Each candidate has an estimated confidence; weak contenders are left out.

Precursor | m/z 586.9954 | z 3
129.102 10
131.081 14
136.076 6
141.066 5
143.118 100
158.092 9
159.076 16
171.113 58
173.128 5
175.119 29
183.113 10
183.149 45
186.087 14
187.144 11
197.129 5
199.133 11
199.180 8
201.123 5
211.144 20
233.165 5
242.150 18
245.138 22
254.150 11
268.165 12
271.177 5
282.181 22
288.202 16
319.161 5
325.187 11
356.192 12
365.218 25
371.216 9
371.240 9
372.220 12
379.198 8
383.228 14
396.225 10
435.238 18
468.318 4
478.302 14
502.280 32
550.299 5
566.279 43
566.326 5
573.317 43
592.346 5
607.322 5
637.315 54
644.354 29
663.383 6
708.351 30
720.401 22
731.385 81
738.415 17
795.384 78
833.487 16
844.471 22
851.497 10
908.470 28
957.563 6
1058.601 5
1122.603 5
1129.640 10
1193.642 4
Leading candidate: GIANPIATILSAAMM(+15.99)LR
ID confidence: fairly high, 90%
Other contenders: GIANPIATILSAAM(+15.99)MLR - very low, 5%
Localization is not certain.
PTMs: oxidation on M15
Formula: C76H135N21O22S2
Calculated mass: 1757.9532 Da
Precursor error: +6.3 ppm
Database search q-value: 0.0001
Precursor neutral mass: 1757.964 Da
Residues whose order the peaks leave open: G1-I2, P5-I6
Marked peaks for the first candidate: 131.08 is SA-CO internal, 141.07 is SA-H2O internal, 143.12 is a2+, 158.09 is y1-NH3+, 159.08 is SA internal, 171.11 is b2+, 173.13 is LS-CO internal, 175.12 is y1+, 183.11 is LS-H2O internal, 183.15 is PI-CO internal, 186.09 is AN internal, 201.12 is LS internal, 211.14 is PI internal, 242.15 is b3+, 271.18 is y2-NH3+, 282.18 is PIA internal, 288.20 is y2+, 319.16 is y5++, 325.19 is NPI internal, 356.19 is b4+, 371.24 is y3-CH4SO+, 383.23 is PIAT internal, 396.23 is IANP internal, 435.24 is y3+, 502.28 is y4-CH4SO+, 566.28 is y4+, 566.33 is b6+, 573.32 is y5-CH4SO+, 637.32 is y5+, 644.35 is y6-CH4SO+, 708.35 is y6+, 720.40 is b8-H2O+, 731.39 is y7-CH4SO+, 738.42 is b8+, 795.38 is y7+, 833.49 is b9-H2O+, 844.47 is y8-CH4SO+, 851.50 is b9+, 908.47 is y8+, 1058.60 is y10-CH4SO+, 1122.60 is y10+, 1129.64 is y11-CH4SO+, 1193.64 is y11+

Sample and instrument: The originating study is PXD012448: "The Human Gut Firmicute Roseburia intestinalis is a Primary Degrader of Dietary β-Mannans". Sample source (organism): Roseburia intestinalis L1-82. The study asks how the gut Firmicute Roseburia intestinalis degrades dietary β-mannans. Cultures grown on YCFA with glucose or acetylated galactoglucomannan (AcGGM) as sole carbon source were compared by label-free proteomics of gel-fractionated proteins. Recorded for this sample: strain: L1-82; genome: PRJNA30005; medium: YCFA with 0.5% glucose; time: mid-exponential phase. The proteins were cleaved with trypsin. Tandem mass spectra were obtained on Q Exactive by means of HCD fragmentation.